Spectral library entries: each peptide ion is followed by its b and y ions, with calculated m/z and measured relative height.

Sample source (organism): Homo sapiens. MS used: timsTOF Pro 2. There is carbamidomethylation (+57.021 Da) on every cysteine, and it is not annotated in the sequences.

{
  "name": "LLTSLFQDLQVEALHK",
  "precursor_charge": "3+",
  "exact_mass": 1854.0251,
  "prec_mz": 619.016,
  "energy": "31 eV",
  "masses": [415.2551, 468.2929, 664.3539, 696.4039, 764.4119, 814.9358, 824.4625, 871.4778, 937.5466, 1052.5735, 1180.6321],
  "heights": [24, 14, 47, 18, 68, 66, 100, 65, 24, 29, 31],
  "annotation": ["b4", "y4", "y11++", "y6", "y13++", "y14++", "y7", "y15++", "y8", "y9", "y10"]
}

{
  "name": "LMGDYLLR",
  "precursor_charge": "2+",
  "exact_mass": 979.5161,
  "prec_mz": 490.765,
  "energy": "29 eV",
  "masses": [288.2030, 401.2871, 564.3504, 679.3774, 736.3988, 867.4393],
  "heights": [37, 15, 27, 34, 100, 25],
  "annotation": ["y2", "y3", "y4", "y5", "y6", "y7"]
}

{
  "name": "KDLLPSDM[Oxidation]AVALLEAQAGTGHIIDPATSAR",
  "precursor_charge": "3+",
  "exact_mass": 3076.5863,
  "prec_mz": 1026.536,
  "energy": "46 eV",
  "masses": [470.2973, 602.3256, 648.3387, 756.9025, 769.4091, 830.4366, 847.9265, 856.4504, 904.4685, 1046.0632, 1080.5796, 1155.0995, 1238.6412, 1238.6488, 1295.6703, 1304.6554, 1373.2100, 1383.7552],
  "heights": [66, 51, 83, 54, 61, 100, 63, 56, 6, 57, 16, 69, 42, 46, 36, 68, 5, 78],
  "annotation": ["b4", "y6", "y13++", "b14++", "b7", "y8", "y17++", "b16++", "y18++", "y21++", "y10", "y23++", "b24++", "y12", "y13", "y26++", "b27++", "b13"]
}

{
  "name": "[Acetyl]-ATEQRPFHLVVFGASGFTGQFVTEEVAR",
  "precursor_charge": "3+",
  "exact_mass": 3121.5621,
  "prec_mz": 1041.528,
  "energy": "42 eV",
  "masses": [246.1561, 345.2245, 561.7881, 611.3224, 660.8566, 704.3574, 734.3908, 762.9016, 798.4201, 803.4258, 828.4048, 841.9361, 870.4468, 872.4261, 943.9810, 950.4942, 951.4733, 994.5049, 1023.0156, 1135.5742, 1160.5791, 1221.6375, 1236.6219, 1383.6903, 1440.7118, 1595.8329],
  "heights": [58, 44, 83, 58, 63, 56, 64, 44, 43, 76, 53, 65, 75, 33, 93, 100, 31, 62, 47, 98, 10, 23, 43, 31, 6, 53],
  "annotation": ["y2", "y3", "b9++", "b10++", "b11++", "y6", "b12++", "b13++", "b14++", "y7", "y16++", "b15++", "b16++", "b7", "b17++", "y8", "y18++", "b18++", "b19++", "y10", "b21++", "b10", "y11", "y12", "y13", "b14"]
}

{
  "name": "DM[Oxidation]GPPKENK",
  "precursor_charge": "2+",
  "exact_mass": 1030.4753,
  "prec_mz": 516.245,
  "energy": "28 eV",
  "masses": [417.1439, 514.1966, 518.2933, 615.3461, 712.3988, 769.4203, 771.3342],
  "heights": [48, 100, 60, 87, 87, 79, 74],
  "annotation": ["b4", "b5", "y4", "y5", "y6", "y7", "b7"]
}

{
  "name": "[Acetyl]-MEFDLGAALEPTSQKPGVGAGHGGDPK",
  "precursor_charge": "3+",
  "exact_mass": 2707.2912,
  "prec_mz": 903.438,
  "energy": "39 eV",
  "masses": [244.1656, 303.1009, 450.1693, 473.2354, 565.1963, 588.8096, 610.2944, 667.3158, 678.2803, 735.3018, 738.3529, 795.3744, 795.4052, 806.3389, 859.9265, 877.3760, 879.4244, 894.4428, 916.4685, 951.9871, 987.5056, 990.4601, 1016.0164, 1048.5171, 1072.5583, 1119.5027, 1130.0719, 1147.0496, 1203.6061, 1233.0737],
  "heights": [50, 35, 30, 61, 36, 85, 44, 46, 79, 58, 19, 19, 49, 46, 52, 37, 65, 59, 98, 77, 57, 30, 100, 33, 45, 31, 63, 73, 49, 35],
  "annotation": ["y2", "b2", "b3", "y5", "b4", "y13++", "y6", "y7", "b5", "b6", "y8", "y9", "y17++", "b7", "y18++", "b8", "b16++", "y10", "y19++", "y20++", "y21++", "b9", "y22++", "y12", "y23++", "b10", "y24++", "b23++", "y25++", "b25++"]
}